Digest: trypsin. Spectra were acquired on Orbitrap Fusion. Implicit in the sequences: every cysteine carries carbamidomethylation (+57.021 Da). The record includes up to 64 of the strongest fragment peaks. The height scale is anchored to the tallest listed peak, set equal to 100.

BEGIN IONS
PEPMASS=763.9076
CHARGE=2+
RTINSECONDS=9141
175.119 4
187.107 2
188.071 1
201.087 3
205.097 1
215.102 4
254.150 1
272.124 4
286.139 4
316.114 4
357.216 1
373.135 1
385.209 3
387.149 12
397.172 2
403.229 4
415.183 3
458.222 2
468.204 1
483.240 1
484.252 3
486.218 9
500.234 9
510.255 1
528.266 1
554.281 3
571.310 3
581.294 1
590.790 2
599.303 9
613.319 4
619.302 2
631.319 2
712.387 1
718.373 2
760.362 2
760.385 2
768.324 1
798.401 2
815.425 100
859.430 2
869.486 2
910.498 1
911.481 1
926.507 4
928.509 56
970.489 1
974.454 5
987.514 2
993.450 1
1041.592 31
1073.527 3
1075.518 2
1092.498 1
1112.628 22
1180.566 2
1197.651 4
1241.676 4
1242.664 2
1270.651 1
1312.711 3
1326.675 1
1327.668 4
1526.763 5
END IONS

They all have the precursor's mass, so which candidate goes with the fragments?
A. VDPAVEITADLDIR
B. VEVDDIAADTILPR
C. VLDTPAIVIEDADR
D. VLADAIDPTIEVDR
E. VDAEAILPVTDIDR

Option E. Ion matches (b and y): 4 for A, 1 for B, 1 for C, 1 for D and 16 for E.

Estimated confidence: firm
Assigned peaks:
175.119	y(1)
187.107	a(2)
201.087	int AE
215.102	b(2)
272.124	int AEA
286.139	b(3)
316.114	int DAE
385.209	int AEAI
387.149	int DAEA
397.172	b(4)-H2O
403.229	y(3)
415.183	b(4)
458.222	a(5)
468.204	b(5)-H2O
486.218	b(5)
571.310	a(6)
581.294	b(6)-H2O
599.303	b(6)
619.302	y(5)
712.387	b(7)
718.373	y(6)
798.401	y(7)-NH3
815.425	y(7)
910.498	y(8)-H2O
911.481	y(8)-NH3
928.509	y(8)
1041.592	y(9)
1112.628	y(10)
1241.676	y(11)
1312.711	y(12)